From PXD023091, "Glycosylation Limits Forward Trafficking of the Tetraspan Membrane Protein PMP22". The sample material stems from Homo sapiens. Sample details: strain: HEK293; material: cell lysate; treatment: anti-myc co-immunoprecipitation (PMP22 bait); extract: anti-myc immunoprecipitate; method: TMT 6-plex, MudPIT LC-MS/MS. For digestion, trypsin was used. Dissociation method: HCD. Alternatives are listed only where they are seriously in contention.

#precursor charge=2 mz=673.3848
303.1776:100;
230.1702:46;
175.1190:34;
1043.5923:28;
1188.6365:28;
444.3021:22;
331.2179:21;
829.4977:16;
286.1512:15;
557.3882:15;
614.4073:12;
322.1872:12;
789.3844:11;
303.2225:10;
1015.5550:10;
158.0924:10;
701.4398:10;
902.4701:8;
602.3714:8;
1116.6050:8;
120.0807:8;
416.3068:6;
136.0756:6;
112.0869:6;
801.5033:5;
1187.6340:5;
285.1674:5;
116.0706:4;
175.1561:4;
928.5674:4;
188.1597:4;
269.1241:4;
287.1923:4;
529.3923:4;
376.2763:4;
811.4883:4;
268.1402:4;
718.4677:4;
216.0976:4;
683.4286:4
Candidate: [TMT6plex]-TLLGSQVDQR, secure
Calculated monoisotopic mass: 1344.7564 Da; Precursor mass error: -1.0 ppm; Intensity explained: 79%; Backbone bonds with an ion: 9 of 9; From protein: TBC1 domain family member 2B (TBC1D2B, Q9UPU7); Residues: 791-800; Precursor neutral mass: 1344.755 Da; Residues the ladder does not order: none
Marked peaks: y1 (175.1190), y2 (303.1776), y7 (789.3844), y8 (902.4701), y9 (1015.5550), b1 (331.2179), b2 (444.3021), b3 (557.3882), b4 (614.4073), b5 (701.4398), b6 (829.4977), b7 (928.5674), b8 (1043.5923), y1-NH3 (158.0924), y2-H2O (285.1674), y2-NH3 (286.1512), b5-H2O (683.4286), b6-H2O (811.4883), a1 (303.2225), a2 (416.3068), a3 (529.3923), a6 (801.5033), internal SQ (216.0976), immonium R-NH3 (112.0869), whole tag (230.1702)